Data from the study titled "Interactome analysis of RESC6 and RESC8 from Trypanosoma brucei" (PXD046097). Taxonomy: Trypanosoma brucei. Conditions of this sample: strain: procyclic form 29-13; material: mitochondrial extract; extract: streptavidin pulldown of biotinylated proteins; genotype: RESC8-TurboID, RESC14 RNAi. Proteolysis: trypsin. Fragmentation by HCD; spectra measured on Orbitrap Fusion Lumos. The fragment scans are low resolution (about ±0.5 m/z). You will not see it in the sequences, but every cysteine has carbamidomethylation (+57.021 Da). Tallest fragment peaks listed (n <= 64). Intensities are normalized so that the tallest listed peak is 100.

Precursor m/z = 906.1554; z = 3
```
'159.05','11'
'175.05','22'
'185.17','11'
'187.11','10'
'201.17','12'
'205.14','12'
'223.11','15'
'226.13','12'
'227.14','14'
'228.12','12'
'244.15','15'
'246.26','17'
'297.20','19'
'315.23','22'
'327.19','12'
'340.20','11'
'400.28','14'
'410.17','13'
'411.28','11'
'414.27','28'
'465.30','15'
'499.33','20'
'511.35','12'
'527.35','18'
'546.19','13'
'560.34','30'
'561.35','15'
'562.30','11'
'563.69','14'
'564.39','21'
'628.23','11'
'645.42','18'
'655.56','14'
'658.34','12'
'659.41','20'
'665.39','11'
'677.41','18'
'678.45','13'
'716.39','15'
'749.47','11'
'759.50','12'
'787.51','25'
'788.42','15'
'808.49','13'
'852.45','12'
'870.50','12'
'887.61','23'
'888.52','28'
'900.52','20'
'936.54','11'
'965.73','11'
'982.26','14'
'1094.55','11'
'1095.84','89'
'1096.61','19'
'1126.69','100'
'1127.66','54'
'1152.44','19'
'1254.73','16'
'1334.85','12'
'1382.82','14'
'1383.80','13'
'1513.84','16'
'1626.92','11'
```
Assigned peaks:
y1 175.05
b2-18 226.13
b2-17 227.14
b2 244.15
y2 246.26
b3-18 297.20
b3 315.23
y4 400.28
b4 414.27
a5 or y15-18^3+ 499.33
b5 527.35
b15^3+ or y12^2+ 563.69
y7 645.42
y8 716.39
y9 787.51
y9 iso1 788.42
y10 900.52
b17^2+ 965.73
y21^2+ 1095.84
y12 1126.69
y12 iso1 1127.66
y22^2+ 1152.44
y13 1254.73
b12 1334.85
y14 1382.82
y14 iso1 1383.80
y15 1513.84
y16 1626.92
Leading candidate: DKAVIPTHEVLMQKPELAAGSTPGAR [0.99]
Monoisotopic mass: 2715.4378 Da
Mass error: +2.4 ppm
Bond coverage: 16 of 25
From protein: Uncharacterized protein (Tb09.211.3000, Q38DK6)
Protein positions: 385-410
Taxon: Trypanosoma brucei
Observed mass: 2715.444 Da
Order not fixed by the main ion series: D1-K2, P6-V10, P15-E16, G20-T22, P23-G24